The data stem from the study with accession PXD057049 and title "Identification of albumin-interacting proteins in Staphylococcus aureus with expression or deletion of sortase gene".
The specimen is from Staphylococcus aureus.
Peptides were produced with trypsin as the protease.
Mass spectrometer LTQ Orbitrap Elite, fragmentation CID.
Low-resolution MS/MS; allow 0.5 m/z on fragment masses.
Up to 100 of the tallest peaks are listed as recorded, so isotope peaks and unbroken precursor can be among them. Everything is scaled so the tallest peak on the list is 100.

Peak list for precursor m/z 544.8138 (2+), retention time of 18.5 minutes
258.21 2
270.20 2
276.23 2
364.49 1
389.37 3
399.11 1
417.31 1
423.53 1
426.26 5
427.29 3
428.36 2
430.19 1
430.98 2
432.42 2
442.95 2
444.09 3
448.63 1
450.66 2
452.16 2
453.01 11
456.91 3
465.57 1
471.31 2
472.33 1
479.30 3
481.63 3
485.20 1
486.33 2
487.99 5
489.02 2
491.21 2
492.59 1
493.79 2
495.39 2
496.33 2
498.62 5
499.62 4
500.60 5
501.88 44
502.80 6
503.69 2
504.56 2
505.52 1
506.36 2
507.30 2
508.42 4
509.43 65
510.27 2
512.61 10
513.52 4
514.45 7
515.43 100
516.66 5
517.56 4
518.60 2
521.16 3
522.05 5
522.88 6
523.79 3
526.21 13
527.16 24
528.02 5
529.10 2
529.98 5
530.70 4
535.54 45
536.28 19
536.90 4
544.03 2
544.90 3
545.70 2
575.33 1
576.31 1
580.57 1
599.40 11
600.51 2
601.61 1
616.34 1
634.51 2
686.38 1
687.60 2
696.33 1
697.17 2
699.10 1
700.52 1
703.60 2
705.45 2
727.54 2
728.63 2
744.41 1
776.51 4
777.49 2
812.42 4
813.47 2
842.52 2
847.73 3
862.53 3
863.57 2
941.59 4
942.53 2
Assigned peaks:
y3 +LEK	389.37
y8-H2O	941.59
prec-H2O++	535.54
Possible peptides: {"EKSLELLEK": "tentative", "EVRKSNVQK isolated at M+1": "speculative"}
The fragments do not clearly separate these candidates.
Observed mass: 1087.613 Da